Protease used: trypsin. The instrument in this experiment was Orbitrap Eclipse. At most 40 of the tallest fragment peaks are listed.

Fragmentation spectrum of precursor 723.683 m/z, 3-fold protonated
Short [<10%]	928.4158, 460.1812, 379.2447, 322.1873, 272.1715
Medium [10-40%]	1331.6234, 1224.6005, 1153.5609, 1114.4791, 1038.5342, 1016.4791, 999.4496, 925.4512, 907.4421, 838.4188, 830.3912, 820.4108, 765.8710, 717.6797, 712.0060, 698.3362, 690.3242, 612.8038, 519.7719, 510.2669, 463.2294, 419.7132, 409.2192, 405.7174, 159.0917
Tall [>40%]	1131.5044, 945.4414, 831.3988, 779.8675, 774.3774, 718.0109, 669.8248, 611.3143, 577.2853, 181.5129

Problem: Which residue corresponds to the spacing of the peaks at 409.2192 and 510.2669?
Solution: That is a gap of 101.0477, so it matches threonine (T) (residue mass 101.0477).

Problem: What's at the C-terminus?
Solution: Arginine (R)

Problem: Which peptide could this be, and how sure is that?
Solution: KLHSEGWSLDANGYTTSFR
Probability correct: 0.99
Alternative assignments: none found

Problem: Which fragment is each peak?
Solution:
y5: 611.3143
y7: 831.3988
parent-17^3: 718.0109
b10^2: 577.2853
y8: 945.4414
y6: 774.3774
y10: 1131.5044
b14^2: 779.8675
b12^2: 669.8248
b11^2: 612.8038
y4: 510.2669
b13^2: 698.3362
y9: 1016.4791
parent-18^3: 717.6797
y10-17: 1114.4791
b8^2: 463.2294
b8: 925.4512
y3: 409.2192
b9^2: 519.7719
b7: 838.4188
y9-17: 999.4496
b11: 1224.6005
b10: 1153.5609
b9: 1038.5342
imm W: 159.0917
b15^2: 830.3912
b7^2: 419.7132
b8-18: 907.4421
b7-18: 820.4108
y12: 1331.6234
y8-17: 928.4158
b3: 379.2447
y2: 322.1873
internal-SEGW: 460.1812

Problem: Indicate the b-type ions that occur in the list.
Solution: b3, b7, b8, b9, b10, b11, b12, b13, b14 and b15.

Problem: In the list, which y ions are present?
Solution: y2, y3, y4, y5, y6, y7, y8, y9, y10 and y12.